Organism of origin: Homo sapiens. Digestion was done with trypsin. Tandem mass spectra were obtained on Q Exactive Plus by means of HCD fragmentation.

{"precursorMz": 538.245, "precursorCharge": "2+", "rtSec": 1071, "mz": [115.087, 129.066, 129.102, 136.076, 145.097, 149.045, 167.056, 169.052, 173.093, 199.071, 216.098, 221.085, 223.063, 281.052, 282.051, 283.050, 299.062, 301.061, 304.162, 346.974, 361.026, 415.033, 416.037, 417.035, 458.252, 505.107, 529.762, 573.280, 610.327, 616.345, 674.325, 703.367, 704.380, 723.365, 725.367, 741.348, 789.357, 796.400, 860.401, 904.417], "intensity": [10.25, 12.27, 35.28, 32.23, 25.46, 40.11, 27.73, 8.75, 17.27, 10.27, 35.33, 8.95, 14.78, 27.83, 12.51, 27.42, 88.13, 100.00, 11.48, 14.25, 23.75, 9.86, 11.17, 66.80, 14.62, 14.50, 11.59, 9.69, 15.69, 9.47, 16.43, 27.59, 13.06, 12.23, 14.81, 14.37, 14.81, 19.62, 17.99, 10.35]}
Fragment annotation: 458.252: y4; 573.280: y5; 674.325: y6; 789.357: y7; 860.401: y8; 216.098: b2; 610.327: y6-CH4SO; 796.400: y8-CH4SO; 199.071: b2-NH3
Top candidate: TNADTDGM(+15.99)VK(+8.01) (90%)
Modified residues: oxidation on M8 and a heavy SILAC label on K10
Molecular formula: C35[13C]6H70N10[15N]2O19S
Share of listed intensity explained: 17%
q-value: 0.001
Protein: Dihydrolipoyl dehydrogenase, mitochondrial (DLD, P09622)
Precursor neutral mass: 1074.475 Da